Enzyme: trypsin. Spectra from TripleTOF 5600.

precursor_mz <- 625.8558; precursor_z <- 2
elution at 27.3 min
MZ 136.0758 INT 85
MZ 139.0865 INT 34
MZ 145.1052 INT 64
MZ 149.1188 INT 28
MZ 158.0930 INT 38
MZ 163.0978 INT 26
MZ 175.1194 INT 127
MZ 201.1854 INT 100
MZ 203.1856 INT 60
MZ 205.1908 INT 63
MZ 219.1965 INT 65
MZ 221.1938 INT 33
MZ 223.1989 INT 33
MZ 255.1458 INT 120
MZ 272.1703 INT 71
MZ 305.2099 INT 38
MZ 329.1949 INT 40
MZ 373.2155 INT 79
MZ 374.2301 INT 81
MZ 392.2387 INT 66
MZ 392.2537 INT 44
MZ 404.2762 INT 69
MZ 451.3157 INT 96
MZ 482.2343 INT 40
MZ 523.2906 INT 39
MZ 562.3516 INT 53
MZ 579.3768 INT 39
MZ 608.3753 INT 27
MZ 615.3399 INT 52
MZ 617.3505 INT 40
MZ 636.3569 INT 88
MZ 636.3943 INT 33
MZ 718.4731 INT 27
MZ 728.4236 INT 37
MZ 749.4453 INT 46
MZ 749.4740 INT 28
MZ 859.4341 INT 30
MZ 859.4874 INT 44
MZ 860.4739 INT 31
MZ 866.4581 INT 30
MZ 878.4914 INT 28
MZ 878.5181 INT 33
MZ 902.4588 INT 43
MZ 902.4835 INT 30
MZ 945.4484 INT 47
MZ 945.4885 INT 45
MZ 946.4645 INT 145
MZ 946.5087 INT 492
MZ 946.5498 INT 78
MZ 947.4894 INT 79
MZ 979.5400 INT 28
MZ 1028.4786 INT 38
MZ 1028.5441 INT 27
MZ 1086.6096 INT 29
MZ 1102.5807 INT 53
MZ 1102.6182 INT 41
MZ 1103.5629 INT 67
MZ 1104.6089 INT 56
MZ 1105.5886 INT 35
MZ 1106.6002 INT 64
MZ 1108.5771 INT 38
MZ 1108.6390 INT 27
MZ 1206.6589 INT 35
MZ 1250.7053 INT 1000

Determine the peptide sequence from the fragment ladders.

Converting the precursor at m/z 625.8558 (2+) to neutral mass gives 1249.697 Da.

y ladder as read from the C-terminus, with water plus a proton (19.018) as the base:
y1 175.1194: +156.1016 = R
y2 272.1703: +97.0509 = P
y3 373.2155: +101.0452 = T
y5 615.3399: +242.1244 = a mass that would fit E + L/I
y6 728.4236: +113.0837 = L/I
Subtracting the last y ion from MH+: 522.28 = a mass that would fit A + M(+15.99), or M + S, after taking off the terminal +304.21

b ladder, starting at 1.007 for a proton, read from the N-terminus:
b1 392.2387: +391.2314 = S with the terminal +304.21
b2 523.2906: +131.0519 = M
b3 636.3569: +113.0663 = L/I
b4 749.4453: +113.0884 = L/I
b5 878.4914: +129.0461 = E
b6 979.5400: +101.0486 = T
Whole peptide (MH+, less water) minus the last b ion: 253.15 = a mass that would fit P + R

The peptide matched here is (+304.21)-SMLLETPR; its mass is calculated as 1249.701 Da. These steps cannot tell L from I.

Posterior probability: 99%
Peaks accounted for:
158.0930 y1-NH3
175.1194 y1
255.1458 y2-NH3
272.1703 y2
305.2099 tag ion
373.2155 y3
392.2387 b1
523.2906 b2
608.3753 a3
615.3399 y5
617.3505 parent-NH3^2
636.3569 b3
728.4236 y6
749.4453 b4
860.4739 b5-H2O
878.4914 b5
979.5400 b6
1250.7053 parent